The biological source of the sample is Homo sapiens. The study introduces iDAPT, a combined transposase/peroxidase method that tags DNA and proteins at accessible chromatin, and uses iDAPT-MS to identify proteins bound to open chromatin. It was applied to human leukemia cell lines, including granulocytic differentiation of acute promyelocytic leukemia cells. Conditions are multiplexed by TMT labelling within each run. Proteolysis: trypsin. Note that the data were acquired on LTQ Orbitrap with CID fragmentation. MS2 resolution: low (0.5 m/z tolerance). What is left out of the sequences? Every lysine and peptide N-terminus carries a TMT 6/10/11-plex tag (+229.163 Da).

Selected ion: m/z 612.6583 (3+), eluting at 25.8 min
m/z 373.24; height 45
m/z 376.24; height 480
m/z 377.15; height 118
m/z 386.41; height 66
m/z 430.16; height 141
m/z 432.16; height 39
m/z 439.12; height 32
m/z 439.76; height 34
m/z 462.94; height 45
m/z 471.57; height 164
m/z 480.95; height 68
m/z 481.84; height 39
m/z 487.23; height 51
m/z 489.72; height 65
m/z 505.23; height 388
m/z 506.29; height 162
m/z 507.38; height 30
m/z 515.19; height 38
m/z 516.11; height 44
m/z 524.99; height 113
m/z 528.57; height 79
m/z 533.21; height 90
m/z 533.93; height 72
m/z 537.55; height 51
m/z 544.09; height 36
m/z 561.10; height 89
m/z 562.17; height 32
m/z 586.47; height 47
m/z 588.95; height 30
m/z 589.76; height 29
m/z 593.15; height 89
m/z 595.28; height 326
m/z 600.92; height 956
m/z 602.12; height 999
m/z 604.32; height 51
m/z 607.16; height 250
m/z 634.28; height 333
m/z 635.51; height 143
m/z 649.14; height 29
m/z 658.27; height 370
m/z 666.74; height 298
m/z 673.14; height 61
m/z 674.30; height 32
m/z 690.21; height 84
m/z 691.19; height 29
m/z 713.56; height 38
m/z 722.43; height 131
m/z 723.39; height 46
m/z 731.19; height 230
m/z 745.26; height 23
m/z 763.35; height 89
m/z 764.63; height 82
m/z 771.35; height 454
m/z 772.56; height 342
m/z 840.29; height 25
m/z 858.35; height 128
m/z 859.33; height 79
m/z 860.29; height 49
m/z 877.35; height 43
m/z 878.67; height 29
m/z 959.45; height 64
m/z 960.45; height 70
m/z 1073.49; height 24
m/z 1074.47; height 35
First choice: ELDAISTNEEEK
Confidence in the match: 99%
Alternatives: nothing close
Chemical formula: C72[13C]8H132N16[15N]2O30
Calculated monoisotopic mass: 1834.9566 Da
Precursor mass error: -1.9 ppm
Organism: Homo sapiens
Fragment annotation: 376.24 y1; 377.15 y1 M+1; 487.23 y2-H2O; 489.72 y6++; 505.23 y2; 506.29 y2 M+1; 533.21 y7++; 602.12 b9++; 634.28 y3; 658.27 b4; 666.74 b10++; 763.35 y4; 771.35 b5; 858.35 b6; 877.35 y5; 959.45 b7; 960.45 y6-H2O; 1073.49 b8